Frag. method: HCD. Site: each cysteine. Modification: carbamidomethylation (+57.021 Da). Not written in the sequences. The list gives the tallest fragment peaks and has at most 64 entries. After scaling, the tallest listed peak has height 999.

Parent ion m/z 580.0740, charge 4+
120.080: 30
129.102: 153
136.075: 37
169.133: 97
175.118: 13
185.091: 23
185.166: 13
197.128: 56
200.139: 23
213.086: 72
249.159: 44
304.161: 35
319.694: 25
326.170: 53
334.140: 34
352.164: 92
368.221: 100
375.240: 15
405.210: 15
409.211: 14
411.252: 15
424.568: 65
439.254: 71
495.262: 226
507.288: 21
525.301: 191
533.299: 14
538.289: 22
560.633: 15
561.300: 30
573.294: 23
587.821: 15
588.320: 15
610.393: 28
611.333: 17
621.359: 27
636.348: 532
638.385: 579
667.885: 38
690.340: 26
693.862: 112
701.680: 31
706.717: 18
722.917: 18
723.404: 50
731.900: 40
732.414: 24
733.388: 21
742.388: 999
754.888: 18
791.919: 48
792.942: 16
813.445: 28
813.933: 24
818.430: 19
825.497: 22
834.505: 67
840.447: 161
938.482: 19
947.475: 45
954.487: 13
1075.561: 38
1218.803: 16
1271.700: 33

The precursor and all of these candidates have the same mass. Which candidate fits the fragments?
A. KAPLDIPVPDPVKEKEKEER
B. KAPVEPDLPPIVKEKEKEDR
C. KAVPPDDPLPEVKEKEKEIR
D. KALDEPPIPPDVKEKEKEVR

A
b and y ions matched to peaks: 25 for A, 4 for B, 3 for C and 3 for D.

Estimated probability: 0.99
Assignments:
| m/z | ion |
|---|---|
| 742.388 | y12++ |
| 638.385 | b6 |
| 636.348 | y10++ |
| 495.262 | y12+++ |
| 525.301 | b5 |
| 840.447 | y14++ |
| 693.862 | y11++ |
| 368.221 | b7++ |
| 213.086 | int PD |
| 439.254 | int PLDI |
| 834.505 | b8 |
| 424.568 | y10+++ |
| 197.128 | b4-NH3++ |
| 326.170 | int PLD |
| 791.919 | y13++ |
| 947.475 | y7 |
| 1075.561 | y8 |
| 304.161 | y2 |
| 1271.700 | y10 |
| 561.300 | y4 |
| 610.393 | a6 |
| 621.359 | b6-NH3 |
| 690.340 | y5 |
| 319.694 | b6++ |
| 185.091 | int PD-CO |
| 200.139 | b2 |
| 538.289 | y8++ |
| 733.388 | y12-H2O++ |
| 507.288 | b5-H2O |
| 818.430 | y6 |
| 706.717 | y18+++ |
| 588.320 | y9++ isotope |
| 587.821 | y9++ |
| 560.633 | y14+++ |
| 175.118 | y1 |